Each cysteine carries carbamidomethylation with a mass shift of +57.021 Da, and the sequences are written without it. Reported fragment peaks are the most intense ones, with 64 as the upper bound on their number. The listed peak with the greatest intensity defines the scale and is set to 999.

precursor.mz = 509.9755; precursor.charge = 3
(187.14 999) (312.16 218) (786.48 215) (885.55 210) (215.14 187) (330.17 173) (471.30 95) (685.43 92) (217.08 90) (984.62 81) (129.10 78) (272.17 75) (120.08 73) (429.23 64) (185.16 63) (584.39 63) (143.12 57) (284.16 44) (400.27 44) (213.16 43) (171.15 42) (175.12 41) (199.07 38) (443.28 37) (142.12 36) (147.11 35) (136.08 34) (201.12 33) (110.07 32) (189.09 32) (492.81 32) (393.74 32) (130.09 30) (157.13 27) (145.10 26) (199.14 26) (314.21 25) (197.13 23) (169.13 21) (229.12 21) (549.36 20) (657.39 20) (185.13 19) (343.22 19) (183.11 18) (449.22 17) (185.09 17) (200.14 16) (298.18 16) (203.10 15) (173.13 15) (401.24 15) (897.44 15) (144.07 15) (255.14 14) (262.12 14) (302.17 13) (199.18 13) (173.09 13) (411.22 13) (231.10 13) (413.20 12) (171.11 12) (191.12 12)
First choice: TLDTLVVTTLAKPR (almost certain)
Calculated monoisotopic mass: 1526.9032 Da; Bonds covered: 12 of 13; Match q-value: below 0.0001; Measured neutral mass: 1526.905 Da; Residues the ladder does not order: T1-L2
Assigned peaks: y1 (175.12), y2 (272.17), y3 (400.27), y4 (471.30), y5 (584.39), y6 (685.43), y6 2+ (343.22), y7 (786.48), y7 2+ (393.74), y8 (885.55), y8 2+ (443.28), y9 (984.62), y9 2+ (492.81), y10 2+ (549.36), y12 2+ (657.39), b2 (215.14), b3 (330.17), y2-NH3 (255.14), b2-H2O (197.13), b3-H2O (312.16), b4-H2O (413.20), a2 (187.14), a3 (302.17), int(LA-CO) (157.13), int(VV-CO) (171.15), int(VT-CO) (173.13), int(VT-H2O) (183.11), int(TT-H2O) (185.09), int(LA) (185.13), int(LV-CO) (185.16), int(DT-CO) (189.09), int(DT-H2O) (199.07), int(VV) (199.14), int(AK) (200.14), int(VT) (201.12), int(TT) (203.10), int(LV) (213.16), int(DT) (217.08), int(LD) (229.12), int(TLV) (314.21), int(VVTT) (401.24), int(DTLV) (429.23)

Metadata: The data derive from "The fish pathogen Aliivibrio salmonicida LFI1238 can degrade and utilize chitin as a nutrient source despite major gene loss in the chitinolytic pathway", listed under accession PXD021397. Sample origin: Aliivibrio salmonicida LFI1238. Experimental condition: strain: LFI1238; medium: minimal medium with 1% beta-chitin as sole carbon source; time: mid-exponential phase. Protein digestion was performed with trypsin. Peptides were fragmented with HCD and the spectra were recorded on Q Exactive.